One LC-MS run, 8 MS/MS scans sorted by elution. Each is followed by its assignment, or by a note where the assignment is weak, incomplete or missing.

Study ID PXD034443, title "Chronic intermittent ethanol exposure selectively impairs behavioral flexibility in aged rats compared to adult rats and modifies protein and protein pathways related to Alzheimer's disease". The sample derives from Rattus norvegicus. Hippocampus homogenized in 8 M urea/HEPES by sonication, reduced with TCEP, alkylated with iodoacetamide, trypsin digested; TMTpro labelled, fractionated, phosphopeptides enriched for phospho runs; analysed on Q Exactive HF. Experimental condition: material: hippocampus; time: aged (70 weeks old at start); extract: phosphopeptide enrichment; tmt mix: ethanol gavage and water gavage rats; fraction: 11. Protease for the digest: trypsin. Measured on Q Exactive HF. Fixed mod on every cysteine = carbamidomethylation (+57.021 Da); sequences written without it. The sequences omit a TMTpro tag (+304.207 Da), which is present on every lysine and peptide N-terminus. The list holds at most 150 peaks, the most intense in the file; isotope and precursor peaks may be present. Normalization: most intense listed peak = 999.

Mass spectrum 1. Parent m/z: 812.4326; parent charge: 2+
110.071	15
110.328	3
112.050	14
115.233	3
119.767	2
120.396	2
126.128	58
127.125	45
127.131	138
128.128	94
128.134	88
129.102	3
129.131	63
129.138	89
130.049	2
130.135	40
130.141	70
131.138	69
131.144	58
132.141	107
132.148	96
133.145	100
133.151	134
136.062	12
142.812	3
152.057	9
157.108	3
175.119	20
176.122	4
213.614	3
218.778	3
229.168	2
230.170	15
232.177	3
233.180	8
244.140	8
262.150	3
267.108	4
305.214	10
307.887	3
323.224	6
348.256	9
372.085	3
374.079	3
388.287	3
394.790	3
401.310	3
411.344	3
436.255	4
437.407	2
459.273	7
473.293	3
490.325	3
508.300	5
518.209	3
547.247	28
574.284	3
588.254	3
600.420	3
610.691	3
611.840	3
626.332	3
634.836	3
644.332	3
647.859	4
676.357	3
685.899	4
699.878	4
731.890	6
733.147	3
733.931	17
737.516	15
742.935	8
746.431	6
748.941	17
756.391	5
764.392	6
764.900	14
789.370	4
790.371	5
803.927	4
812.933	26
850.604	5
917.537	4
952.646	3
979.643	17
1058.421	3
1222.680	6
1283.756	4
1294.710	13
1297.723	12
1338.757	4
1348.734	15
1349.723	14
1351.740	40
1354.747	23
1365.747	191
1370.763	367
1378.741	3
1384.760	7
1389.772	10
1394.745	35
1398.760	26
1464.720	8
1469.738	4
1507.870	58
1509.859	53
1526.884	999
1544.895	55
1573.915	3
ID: KLESS(ph)ESR (confidence 35%); else KLES(ph)SESR (confidence 35%); else KLESSES(ph)R (confidence 20%)
Positional isomers that this scan does not fully resolve.
Neutral mass: 1622.851 Da
Peak identities for the leading candidate: 175.119 (y1), 262.150 (y2), 737.516 (b1), 850.604 (b2), 979.643 (b3), 157.108 (y1-H2O), 244.140 (y2-H2O), 547.247 (y5-H3PO4), 789.370 (y7-H3PO4), 803.927 (precursor-NH3 2+), 305.214 (cleaved tag), 126.128 (tag reporter), 127.125 (tag reporter), 127.131 (tag reporter), 128.128 (tag reporter), 128.134 (tag reporter), 129.131 (tag reporter), 129.138 (tag reporter), 130.135 (tag reporter), 130.141 (tag reporter), 131.138 (tag reporter), 131.144 (tag reporter), 132.141 (tag reporter), 132.148 (tag reporter), 133.145 (tag reporter), 133.151 (tag reporter), 176.122 (y1 iso1)

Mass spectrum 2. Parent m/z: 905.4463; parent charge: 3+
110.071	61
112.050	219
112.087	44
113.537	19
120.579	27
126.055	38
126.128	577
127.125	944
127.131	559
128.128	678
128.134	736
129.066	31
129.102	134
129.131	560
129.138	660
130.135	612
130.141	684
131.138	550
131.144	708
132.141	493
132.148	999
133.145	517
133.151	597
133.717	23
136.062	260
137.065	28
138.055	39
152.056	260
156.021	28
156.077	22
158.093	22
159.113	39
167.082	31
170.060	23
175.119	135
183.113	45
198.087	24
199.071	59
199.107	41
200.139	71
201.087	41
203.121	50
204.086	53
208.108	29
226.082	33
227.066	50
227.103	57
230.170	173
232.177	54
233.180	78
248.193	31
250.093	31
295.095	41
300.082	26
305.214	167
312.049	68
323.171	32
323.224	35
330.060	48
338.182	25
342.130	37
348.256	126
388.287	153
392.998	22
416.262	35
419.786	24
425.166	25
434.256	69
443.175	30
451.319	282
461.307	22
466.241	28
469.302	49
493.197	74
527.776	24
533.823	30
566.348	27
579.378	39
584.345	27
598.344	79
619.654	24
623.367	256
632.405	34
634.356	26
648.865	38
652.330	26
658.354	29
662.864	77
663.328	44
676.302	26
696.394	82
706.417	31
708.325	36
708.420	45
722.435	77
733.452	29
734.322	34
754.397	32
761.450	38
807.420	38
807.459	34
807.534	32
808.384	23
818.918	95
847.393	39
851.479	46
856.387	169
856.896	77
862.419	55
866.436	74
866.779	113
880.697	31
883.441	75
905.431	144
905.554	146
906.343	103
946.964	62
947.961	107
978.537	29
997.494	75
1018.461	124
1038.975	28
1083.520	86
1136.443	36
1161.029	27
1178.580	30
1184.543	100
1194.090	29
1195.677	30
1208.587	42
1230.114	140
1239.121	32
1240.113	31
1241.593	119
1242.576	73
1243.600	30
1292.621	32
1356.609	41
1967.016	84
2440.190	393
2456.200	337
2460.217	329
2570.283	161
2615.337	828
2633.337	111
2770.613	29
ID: EKAEEEGGS(ph)EEEVGDK (confidence 99%)
Monoisotopic mass: 2713.3153 Da | Precursor mass error: +0.7 ppm | Matched intensity: 59% | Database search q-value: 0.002 | Neutral mass: 2713.317 Da
Peak identities: 451.319 (y1), 566.348 (y2), 623.367 (y3), 722.435 (y4), 851.479 (y5), 434.256 (b1), 469.302 (b3 2+), 533.823 (b4 2+), 1195.677 (b5), 598.344 (b5 2+), 662.864 (b6 2+), 1178.580 (y8-H3PO4), 1292.621 (y10-H3PO4), 754.397 (b9-H3PO4 2+), 818.918 (b10-H3PO4 2+), 883.441 (b11-H3PO4 2+), 947.961 (b12-H3PO4 2+), 997.494 (b13-H3PO4 2+), 1083.520 (b15-H3PO4 2+), 305.214 (cleaved tag), 126.128 (tag reporter), 127.125 (tag reporter), 127.131 (tag reporter), 128.128 (tag reporter), 128.134 (tag reporter), 129.131 (tag reporter), 129.138 (tag reporter), 130.135 (tag reporter), 130.141 (tag reporter), 131.138 (tag reporter), 131.144 (tag reporter), 132.141 (tag reporter), 132.148 (tag reporter), 133.145 (tag reporter), 133.151 (tag reporter)

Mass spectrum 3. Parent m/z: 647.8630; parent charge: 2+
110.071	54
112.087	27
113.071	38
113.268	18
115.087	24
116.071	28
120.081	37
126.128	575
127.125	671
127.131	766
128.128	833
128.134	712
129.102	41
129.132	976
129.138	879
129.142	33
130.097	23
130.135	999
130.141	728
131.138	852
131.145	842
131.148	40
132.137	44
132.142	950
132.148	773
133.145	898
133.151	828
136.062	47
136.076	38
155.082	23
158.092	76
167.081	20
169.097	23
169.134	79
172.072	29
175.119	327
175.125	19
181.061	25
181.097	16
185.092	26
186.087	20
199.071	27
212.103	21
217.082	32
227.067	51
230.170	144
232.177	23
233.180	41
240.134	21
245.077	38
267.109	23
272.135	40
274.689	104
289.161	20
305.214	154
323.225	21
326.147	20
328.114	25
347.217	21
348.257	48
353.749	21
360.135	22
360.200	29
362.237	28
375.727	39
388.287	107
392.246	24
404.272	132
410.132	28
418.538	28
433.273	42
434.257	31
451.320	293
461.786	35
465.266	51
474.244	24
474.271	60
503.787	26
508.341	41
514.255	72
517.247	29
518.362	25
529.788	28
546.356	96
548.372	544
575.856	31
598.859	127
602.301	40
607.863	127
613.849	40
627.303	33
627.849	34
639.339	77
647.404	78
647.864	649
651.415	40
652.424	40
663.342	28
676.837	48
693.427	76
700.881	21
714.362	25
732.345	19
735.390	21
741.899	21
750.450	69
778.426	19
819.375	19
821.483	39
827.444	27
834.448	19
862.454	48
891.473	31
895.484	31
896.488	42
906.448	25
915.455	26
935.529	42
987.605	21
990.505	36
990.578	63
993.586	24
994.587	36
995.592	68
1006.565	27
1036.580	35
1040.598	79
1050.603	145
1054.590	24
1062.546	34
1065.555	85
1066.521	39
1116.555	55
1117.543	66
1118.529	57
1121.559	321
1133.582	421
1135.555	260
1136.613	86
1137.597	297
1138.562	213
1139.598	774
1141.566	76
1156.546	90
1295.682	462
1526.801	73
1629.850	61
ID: GALFGANANR (confidence 90%)
Monoisotopic mass: 1293.7114 Da | Precursor mass error: +0.0 ppm | Matched intensity: 64% | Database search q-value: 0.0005 | Neutral mass: 1293.711 Da
Peak identities: 175.119 (y1), 289.161 (y2), 360.200 (y3), 474.244 (y4), 602.301 (y6), 862.454 (y8), 362.237 (b1), 433.273 (b2), 546.356 (b3), 693.427 (b4), 750.450 (b5), 821.483 (b6), 935.529 (b7), 1006.565 (b8), 158.092 (y1-NH3), 272.135 (y2-NH3), 732.345 (y7-NH3), 518.362 (a3), 647.864 (precursor 2+), 112.087 (imm(R-NH3)), 120.081 (imm(F)), 305.214 (cleaved tag), 126.128 (tag reporter), 127.125 (tag reporter), 127.131 (tag reporter), 128.128 (tag reporter), 128.134 (tag reporter), 129.132 (tag reporter), 129.138 (tag reporter), 129.142 (tag reporter), 130.135 (tag reporter), 130.141 (tag reporter), 131.138 (tag reporter), 131.145 (tag reporter), 131.148 (tag reporter), 132.137 (tag reporter), 132.142 (tag reporter), 132.148 (tag reporter), 133.145 (tag reporter), 133.151 (tag reporter)

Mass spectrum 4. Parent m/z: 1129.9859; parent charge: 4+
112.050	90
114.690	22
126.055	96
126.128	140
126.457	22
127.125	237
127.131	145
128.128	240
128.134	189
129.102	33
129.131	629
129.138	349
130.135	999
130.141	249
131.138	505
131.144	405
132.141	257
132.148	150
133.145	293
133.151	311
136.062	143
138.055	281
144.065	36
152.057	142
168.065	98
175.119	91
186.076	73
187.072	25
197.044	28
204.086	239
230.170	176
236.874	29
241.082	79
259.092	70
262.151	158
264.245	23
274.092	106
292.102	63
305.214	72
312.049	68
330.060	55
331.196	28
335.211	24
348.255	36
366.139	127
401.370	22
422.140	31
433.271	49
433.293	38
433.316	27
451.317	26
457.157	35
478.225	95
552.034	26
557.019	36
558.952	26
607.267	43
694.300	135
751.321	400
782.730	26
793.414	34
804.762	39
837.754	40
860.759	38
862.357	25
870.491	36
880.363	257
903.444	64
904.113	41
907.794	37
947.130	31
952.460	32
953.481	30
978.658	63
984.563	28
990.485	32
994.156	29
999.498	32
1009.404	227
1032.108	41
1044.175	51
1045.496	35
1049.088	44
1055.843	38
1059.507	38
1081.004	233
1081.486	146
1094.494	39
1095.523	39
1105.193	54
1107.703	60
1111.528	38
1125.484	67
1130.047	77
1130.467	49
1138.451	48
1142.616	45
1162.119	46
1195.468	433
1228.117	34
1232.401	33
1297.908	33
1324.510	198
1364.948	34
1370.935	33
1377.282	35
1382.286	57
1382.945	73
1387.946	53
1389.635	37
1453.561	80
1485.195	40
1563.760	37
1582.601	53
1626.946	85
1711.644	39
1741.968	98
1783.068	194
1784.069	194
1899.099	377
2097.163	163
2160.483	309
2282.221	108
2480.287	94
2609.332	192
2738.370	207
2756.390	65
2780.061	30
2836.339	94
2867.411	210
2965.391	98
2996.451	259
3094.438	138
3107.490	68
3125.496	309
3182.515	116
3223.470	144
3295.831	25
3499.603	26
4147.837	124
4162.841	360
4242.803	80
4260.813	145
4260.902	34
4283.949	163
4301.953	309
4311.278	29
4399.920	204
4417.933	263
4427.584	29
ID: QKIEKEDDS(ph)EGEES(ph)EEEEEGEEEGSESESR (confidence 99%)
Monoisotopic mass: 4515.9157 Da | Precursor mass error: -0.3 ppm | Matched intensity: 48% | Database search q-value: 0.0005 | Neutral mass: 4515.914 Da
Peak identities: 175.119 (y1), 262.151 (y2), 478.225 (y4), 607.267 (y5), 694.300 (y6), 751.321 (y7), 880.363 (y8), 1009.404 (y9), 1138.451 (y10), 1195.468 (y11), 1324.510 (y12), 1453.561 (y13), 1582.601 (y14), 1711.644 (y15), 433.271 (b1), 433.293 (b2 2+), 978.658 (b3), 1107.703 (b4), 557.019 (b6 3+), 1899.099 (b8), 862.357 (y8-H2O), 984.563 (b9-H3PO4 2+), 2097.163 (b10-H3PO4), 1049.088 (b10-H3PO4 2+), 1125.484 (precursor-H2O 4+), 305.214 (cleaved tag), 126.128 (tag reporter), 127.125 (tag reporter), 127.131 (tag reporter), 128.128 (tag reporter), 128.134 (tag reporter), 129.131 (tag reporter), 129.138 (tag reporter), 130.135 (tag reporter), 130.141 (tag reporter), 131.138 (tag reporter), 131.144 (tag reporter), 132.141 (tag reporter), 132.148 (tag reporter), 133.145 (tag reporter), 133.151 (tag reporter)

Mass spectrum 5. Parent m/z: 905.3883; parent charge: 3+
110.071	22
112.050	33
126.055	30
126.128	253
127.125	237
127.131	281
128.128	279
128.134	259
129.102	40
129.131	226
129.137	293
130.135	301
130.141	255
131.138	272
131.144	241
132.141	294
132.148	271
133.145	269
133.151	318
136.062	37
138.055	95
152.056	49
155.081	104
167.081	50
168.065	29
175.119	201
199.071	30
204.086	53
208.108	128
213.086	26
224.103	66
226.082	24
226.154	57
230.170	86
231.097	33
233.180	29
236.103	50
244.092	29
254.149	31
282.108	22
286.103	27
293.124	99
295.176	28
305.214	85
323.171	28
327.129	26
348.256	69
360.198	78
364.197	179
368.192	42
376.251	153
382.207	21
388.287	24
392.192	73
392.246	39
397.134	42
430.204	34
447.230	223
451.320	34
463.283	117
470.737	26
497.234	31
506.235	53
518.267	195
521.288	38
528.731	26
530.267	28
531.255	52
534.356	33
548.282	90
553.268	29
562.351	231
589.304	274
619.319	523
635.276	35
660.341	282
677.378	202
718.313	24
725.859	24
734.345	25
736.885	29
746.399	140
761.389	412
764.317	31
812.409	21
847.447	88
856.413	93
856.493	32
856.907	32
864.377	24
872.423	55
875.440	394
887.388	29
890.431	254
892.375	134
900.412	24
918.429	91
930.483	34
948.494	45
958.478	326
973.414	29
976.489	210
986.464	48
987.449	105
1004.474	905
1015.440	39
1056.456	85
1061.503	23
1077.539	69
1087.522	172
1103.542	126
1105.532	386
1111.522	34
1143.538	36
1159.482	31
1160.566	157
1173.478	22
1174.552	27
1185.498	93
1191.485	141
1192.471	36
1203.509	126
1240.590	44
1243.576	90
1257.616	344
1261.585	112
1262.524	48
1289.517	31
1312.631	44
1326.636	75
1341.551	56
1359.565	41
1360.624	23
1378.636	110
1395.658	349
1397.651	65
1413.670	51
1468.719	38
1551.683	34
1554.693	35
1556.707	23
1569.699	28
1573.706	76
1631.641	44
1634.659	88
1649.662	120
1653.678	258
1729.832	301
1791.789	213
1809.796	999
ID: ASVDS(ph)ETESS(ph)PGVNETAAASGQR (confidence 95%)
Monoisotopic mass: 2713.1442 Da | Precursor mass error: -0.4 ppm | Matched intensity: 59% | Neutral mass: 2713.143 Da
Peak identities: 175.119 (y1), 360.198 (y3), 447.230 (y4), 518.267 (y5), 589.304 (y6), 660.341 (y7), 761.389 (y8), 890.431 (y9), 1004.474 (y10), 1103.542 (y11), 1160.566 (y12), 1257.616 (y13), 376.251 (b1), 463.283 (b2), 562.351 (b3), 677.378 (b4), 973.414 (b6), 1203.509 (b8), 430.204 (y4-NH3), 872.423 (y9-H2O), 986.464 (y10-H2O), 987.449 (y10-NH3), 1143.538 (y12-NH3), 1240.590 (y13-NH3), 1326.636 (y14-H3PO4), 1413.670 (y15-H3PO4), 746.399 (b5-H3PO4), 875.440 (b6-H3PO4), 976.489 (b7-H3PO4), 1056.456 (b7-H2O), 1105.532 (b8-H3PO4), 1185.498 (b8-H2O), 1359.565 (b10-H3PO4), 348.256 (a1), 534.356 (a3), 155.081 (internal PG), 213.086 (internal ET-H2O), 226.082 (internal NE-H2O), 231.097 (internal ET), 244.092 (internal NE), 254.149 (internal PGV), 368.192 (internal PGVN), 497.234 (internal PGVNE), 305.214 (cleaved tag), 126.128 (tag reporter), 127.125 (tag reporter), 127.131 (tag reporter), 128.128 (tag reporter), 128.134 (tag reporter), 129.131 (tag reporter), 129.137 (tag reporter), 130.135 (tag reporter), 130.141 (tag reporter), 131.138 (tag reporter), 131.144 (tag reporter), 132.141 (tag reporter), 132.148 (tag reporter), 133.145 (tag reporter), 133.151 (tag reporter)

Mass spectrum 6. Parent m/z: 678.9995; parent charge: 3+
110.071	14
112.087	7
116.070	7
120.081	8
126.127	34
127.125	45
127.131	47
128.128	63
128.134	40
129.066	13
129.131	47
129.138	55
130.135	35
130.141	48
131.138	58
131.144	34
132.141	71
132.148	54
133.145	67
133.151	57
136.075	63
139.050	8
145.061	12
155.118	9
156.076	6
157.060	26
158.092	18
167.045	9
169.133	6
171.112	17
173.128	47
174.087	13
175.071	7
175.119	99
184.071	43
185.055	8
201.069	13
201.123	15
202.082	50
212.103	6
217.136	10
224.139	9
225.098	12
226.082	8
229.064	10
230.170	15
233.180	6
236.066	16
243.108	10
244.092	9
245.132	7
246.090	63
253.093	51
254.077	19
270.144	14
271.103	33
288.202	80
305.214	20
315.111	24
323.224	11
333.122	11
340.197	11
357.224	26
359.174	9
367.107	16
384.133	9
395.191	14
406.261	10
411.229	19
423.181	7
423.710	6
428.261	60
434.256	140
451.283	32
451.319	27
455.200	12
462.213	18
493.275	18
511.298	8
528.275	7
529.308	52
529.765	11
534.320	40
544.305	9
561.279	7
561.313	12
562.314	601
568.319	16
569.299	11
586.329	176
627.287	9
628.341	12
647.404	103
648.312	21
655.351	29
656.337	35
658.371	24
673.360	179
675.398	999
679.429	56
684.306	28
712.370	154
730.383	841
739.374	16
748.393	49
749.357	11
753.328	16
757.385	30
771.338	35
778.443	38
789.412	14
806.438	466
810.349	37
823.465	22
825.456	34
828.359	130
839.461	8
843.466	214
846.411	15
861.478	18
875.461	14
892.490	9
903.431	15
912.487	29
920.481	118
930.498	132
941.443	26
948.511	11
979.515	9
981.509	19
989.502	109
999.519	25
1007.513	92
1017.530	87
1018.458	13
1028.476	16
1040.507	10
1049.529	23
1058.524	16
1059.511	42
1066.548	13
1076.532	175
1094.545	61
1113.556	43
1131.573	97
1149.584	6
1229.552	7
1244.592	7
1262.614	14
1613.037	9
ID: EQLMNSSLGSGTAS(ph)LR (confidence 99%)
Monoisotopic mass: 2033.9778 Da | Precursor mass error: -0.5 ppm | Matched intensity: 82% | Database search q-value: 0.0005 | Neutral mass: 2033.977 Da
Peak identities: 175.119 (y1), 288.202 (y2), 455.200 (y3), 627.287 (y5), 684.306 (y6), 771.338 (y7), 828.359 (y8), 941.443 (y9), 1028.476 (y10), 1229.552 (y12), 434.256 (b1), 562.314 (b2), 675.398 (b3), 806.438 (b4), 920.481 (b5), 1007.513 (b6), 1094.545 (b7), 158.092 (y1-NH3), 357.224 (y3-H3PO4), 428.261 (y4-H3PO4), 529.308 (y5-H3PO4), 586.329 (y6-H3PO4), 673.360 (y7-H3PO4), 753.328 (y7-H2O), 730.383 (y8-H3PO4), 810.349 (y8-H2O), 843.466 (y9-H3PO4), 930.498 (y10-H3PO4), 1017.530 (y11-H3PO4), 1131.573 (y12-H3PO4), 1262.614 (y13-H3PO4), 544.305 (b2-H2O), 658.371 (b3-NH3), 789.412 (b4-NH3), 989.502 (b6-H2O), 1076.532 (b7-H2O), 406.261 (a1), 534.320 (a2), 647.404 (a3), 778.443 (a4), 892.490 (a5), 979.515 (a6), 1066.548 (a7), 145.061 (internal GS), 157.060 (internal SS-H2O), 171.112 (internal LG), 173.128 (internal SL-CO), 174.087 (internal NS-CO), 175.071 (internal SS), 184.071 (internal NS-H2O), 201.123 (internal SL), 202.082 (internal NS), 217.136 (internal LM-CO), 245.132 (internal LM), 246.090 (internal MN), 315.111 (internal MNS-H2O), 333.122 (internal MNS), 359.174 (internal LMN), 112.087 (imm(R-NH3)), 305.214 (cleaved tag), 126.127 (tag reporter), 127.125 (tag reporter), 127.131 (tag reporter), 128.128 (tag reporter), 128.134 (tag reporter), 129.131 (tag reporter), 129.138 (tag reporter), 130.135 (tag reporter), 130.141 (tag reporter), 131.138 (tag reporter), 131.144 (tag reporter), 132.141 (tag reporter), 132.148 (tag reporter), 133.145 (tag reporter), 133.151 (tag reporter)

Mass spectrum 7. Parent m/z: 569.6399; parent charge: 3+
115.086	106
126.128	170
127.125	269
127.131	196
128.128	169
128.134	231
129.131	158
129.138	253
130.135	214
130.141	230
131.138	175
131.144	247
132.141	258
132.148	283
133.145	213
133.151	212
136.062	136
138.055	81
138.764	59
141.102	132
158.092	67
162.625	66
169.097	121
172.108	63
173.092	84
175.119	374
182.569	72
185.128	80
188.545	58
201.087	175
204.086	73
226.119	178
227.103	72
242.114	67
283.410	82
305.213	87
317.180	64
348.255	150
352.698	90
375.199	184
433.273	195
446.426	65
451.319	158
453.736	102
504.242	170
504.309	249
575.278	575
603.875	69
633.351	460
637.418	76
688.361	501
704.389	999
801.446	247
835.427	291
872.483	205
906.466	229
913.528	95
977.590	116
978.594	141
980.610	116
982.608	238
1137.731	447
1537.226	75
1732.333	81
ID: QAEAMALLAEAER (confidence 99%)
Monoisotopic mass: 1705.8994 Da | Precursor mass error: -0.9 ppm | Matched intensity: 71% | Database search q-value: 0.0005 | Neutral mass: 1705.898 Da
Peak identities: 175.119 (y1), 375.199 (y3), 504.242 (y4), 575.278 (y5), 688.361 (y6), 801.446 (y7), 872.483 (y8), 433.273 (b1), 504.309 (b2), 633.351 (b3), 704.389 (b4), 835.427 (b5), 906.466 (b6), 158.092 (y1-NH3), 173.092 (internal AE-CO), 185.128 (internal AL), 201.087 (internal AE), 305.213 (cleaved tag), 126.128 (tag reporter), 127.125 (tag reporter), 127.131 (tag reporter), 128.128 (tag reporter), 128.134 (tag reporter), 129.131 (tag reporter), 129.138 (tag reporter), 130.135 (tag reporter), 130.141 (tag reporter), 131.138 (tag reporter), 131.144 (tag reporter), 132.141 (tag reporter), 132.148 (tag reporter), 133.145 (tag reporter), 133.151 (tag reporter)

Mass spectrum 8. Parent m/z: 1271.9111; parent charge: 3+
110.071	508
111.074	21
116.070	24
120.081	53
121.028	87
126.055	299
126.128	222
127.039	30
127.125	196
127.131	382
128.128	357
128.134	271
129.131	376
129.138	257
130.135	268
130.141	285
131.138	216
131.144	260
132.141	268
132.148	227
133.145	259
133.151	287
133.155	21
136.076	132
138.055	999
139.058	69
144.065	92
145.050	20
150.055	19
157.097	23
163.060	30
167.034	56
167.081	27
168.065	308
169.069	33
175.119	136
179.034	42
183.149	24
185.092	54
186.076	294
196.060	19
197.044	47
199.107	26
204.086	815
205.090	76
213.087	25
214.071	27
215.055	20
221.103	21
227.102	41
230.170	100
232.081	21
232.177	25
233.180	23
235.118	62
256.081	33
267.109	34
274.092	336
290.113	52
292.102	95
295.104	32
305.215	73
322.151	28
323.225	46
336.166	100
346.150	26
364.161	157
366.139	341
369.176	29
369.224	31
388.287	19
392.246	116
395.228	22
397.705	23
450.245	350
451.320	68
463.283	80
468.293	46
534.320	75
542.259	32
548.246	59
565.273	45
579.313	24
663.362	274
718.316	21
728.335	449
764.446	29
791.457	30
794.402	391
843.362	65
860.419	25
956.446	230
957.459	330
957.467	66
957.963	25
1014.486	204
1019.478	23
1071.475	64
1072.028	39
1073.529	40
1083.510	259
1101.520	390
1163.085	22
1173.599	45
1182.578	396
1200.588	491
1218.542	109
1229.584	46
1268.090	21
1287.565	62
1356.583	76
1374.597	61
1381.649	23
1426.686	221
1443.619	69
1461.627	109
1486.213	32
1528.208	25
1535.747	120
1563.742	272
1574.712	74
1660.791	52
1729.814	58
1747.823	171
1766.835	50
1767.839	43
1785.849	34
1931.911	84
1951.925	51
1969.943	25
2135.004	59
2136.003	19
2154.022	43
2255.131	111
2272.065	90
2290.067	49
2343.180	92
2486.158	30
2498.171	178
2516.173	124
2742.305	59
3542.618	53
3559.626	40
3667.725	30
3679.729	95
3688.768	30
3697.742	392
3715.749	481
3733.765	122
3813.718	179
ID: SAAEMYGSVPEHPSPSPLLSSS(ph)FDLDYDFQR (confidence 85%); else SAAEMYGSVPEHPSPSPLLSS(ph)SFDLDYDFQR (confidence 10%)
Positional isomers that this scan does not fully resolve.
Monoisotopic mass: 3812.7242 Da | Precursor mass error: -3.3 ppm | Matched intensity: 61% | Neutral mass: 3812.711 Da
Peak identities for the leading candidate: 175.119 (y1), 450.245 (y3), 565.273 (y4), 728.335 (y5), 843.362 (y6), 956.446 (y7), 1071.475 (y8), 1218.542 (y9), 392.246 (b1), 463.283 (b2), 534.320 (b3), 663.362 (b4), 794.402 (b5), 957.467 (b6), 1014.486 (b7), 1101.520 (b8), 1200.588 (b9), 1426.686 (b11), 1563.742 (b12), 1660.791 (b13), 1747.823 (b14), 1931.911 (b16), 2255.131 (b19), 548.246 (y4-NH3), 1287.565 (y10-H3PO4), 1374.597 (y11-H3PO4), 1461.627 (y12-H3PO4), 1574.712 (y13-H3PO4), 2290.067 (y20-H3PO4), 2516.173 (y22-H3PO4), 1083.510 (b8-H2O), 1182.578 (b9-H2O), 1729.814 (b14-H2O), 957.459 (b16-H2O 2+), 1073.529 (a8), 1535.747 (a12), 3813.718 (precursor), 157.097 (internal PS-CO), 167.081 (internal PS-H2O), 185.092 (internal PS), 199.107 (internal PE-CO), 227.102 (internal PE), 235.118 (internal HP), 267.109 (internal EH), 322.151 (internal HPS), 346.150 (internal PEH-H2O), 364.161 (internal PEH), 369.176 (internal PSPS), 395.228 (internal PSPL), 579.313 (internal PSPSPL), 110.071 (imm(H)), 120.081 (imm(F)), 136.076 (imm(Y)), 305.215 (cleaved tag), 126.128 (tag reporter), 127.125 (tag reporter), 127.131 (tag reporter), 128.128 (tag reporter), 128.134 (tag reporter), 129.131 (tag reporter), 129.138 (tag reporter), 130.135 (tag reporter), 130.141 (tag reporter), 131.138 (tag reporter), 131.144 (tag reporter), 132.141 (tag reporter), 132.148 (tag reporter), 133.145 (tag reporter), 133.151 (tag reporter), 133.155 (tag reporter), 111.074 (imm(H) iso1), 957.963 (b16-H2O 2+ iso1)